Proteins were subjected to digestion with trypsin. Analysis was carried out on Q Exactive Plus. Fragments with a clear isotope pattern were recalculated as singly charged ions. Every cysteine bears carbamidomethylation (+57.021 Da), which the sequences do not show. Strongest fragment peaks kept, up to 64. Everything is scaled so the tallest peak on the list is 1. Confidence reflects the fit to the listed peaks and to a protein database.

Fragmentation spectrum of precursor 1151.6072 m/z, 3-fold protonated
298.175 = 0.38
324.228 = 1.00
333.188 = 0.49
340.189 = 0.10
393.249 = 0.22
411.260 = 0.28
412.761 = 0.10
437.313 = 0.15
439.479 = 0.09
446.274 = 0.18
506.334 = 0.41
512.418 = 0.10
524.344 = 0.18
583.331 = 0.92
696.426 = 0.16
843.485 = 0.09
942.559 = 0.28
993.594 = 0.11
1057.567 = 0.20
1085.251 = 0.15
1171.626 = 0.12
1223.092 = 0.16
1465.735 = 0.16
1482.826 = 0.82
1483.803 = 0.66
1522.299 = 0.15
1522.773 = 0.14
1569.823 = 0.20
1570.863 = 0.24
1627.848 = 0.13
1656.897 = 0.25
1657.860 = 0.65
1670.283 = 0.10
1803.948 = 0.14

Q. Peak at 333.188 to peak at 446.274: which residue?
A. It works out to 113.086, which fits leucine or isoleucine (L/I) (residue mass 113.084).

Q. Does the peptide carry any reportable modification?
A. No, none to report.

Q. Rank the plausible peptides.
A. SLPILLQNIEAEQAEFSSPTLNDVFIHLTGR
ID confidence: 0.99

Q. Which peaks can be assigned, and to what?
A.
324.228: internal LPI
583.331: y5
1482.826: y13
333.188: y3
506.334: b5-H2O
298.175: b3
942.559: y8
411.260: b4
1656.897: y15
393.249: b4-H2O
1569.823: y14
1057.567: y9
524.344: b5
446.274: y4
696.426: y6
437.313: internal LPIL
1803.948: y16
1171.626: y10
843.485: y7